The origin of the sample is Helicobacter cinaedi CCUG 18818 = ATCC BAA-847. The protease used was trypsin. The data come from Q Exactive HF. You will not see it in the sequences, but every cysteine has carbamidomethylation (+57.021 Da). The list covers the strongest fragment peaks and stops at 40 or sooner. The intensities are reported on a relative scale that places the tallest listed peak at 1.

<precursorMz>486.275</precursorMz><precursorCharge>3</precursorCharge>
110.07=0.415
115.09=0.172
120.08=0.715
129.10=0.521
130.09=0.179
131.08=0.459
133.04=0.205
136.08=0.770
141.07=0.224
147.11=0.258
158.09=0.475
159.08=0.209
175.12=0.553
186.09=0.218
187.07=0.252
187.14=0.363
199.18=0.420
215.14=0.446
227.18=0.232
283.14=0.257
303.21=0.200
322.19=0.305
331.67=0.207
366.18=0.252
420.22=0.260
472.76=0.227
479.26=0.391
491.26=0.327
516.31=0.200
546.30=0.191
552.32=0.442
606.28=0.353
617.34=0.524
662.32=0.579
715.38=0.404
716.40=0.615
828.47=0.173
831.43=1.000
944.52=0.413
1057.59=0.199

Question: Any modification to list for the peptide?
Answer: No modification to report.

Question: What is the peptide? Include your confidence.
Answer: NATLLIDVANEKR
P(correct): 99%

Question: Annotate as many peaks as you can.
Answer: 175.12: y1, 303.21: y2, 546.30: y4, 617.34: y5, 716.40: y6, 831.43: y7, 944.52: y8, 472.76: y8++, 1057.59: y9, 186.09: b2, 158.09: a2
Probably co-isolated: HIDIIEMDAASSR [z=3] - 366.18: b3, 420.22: y4, 479.26: b4, 491.26: y5, 606.28: y6